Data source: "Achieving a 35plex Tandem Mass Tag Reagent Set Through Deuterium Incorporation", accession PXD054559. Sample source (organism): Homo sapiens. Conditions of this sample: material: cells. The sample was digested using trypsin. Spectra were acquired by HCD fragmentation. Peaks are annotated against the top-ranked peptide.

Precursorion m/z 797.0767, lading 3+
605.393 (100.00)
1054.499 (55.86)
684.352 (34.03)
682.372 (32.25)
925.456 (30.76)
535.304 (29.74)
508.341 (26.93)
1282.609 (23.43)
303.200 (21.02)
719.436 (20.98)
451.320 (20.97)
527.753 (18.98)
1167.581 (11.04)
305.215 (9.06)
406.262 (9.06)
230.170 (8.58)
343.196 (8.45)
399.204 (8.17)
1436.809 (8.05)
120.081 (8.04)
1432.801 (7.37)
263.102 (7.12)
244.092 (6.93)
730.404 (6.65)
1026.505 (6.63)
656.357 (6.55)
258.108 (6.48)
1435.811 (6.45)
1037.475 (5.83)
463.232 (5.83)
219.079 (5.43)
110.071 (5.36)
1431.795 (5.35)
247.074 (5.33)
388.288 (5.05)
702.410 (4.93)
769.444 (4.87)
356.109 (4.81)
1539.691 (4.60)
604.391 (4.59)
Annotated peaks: y3 (605.39), b6 (1054.50), b3 (682.37), b5 (925.46), b2 (535.30), y2 (508.34), b8 (1282.61), y3^2 (303.20), y4 (719.44), y1 (451.32), b7 (1167.58), intact tag (305.22), b1 (406.26), imm F (120.08), internal FD (263.10), internal DQ (244.09), a6 (1026.51), internal QE (258.11), b6-NH3 (1037.48), internal DM-CO (219.08), internal DM (247.07), y4-NH3 (702.41), b11-H2O (1539.69)
Sequence: [TMTpro]-TEFDQEIDMGSLNPGK[TMTpro]
Assignment confidence: firm
Calculated mass: 2388.2128 Da | Mass error: -1.9 ppm | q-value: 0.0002 | Organism: Homo sapiens | Observed mass: 2388.208 Da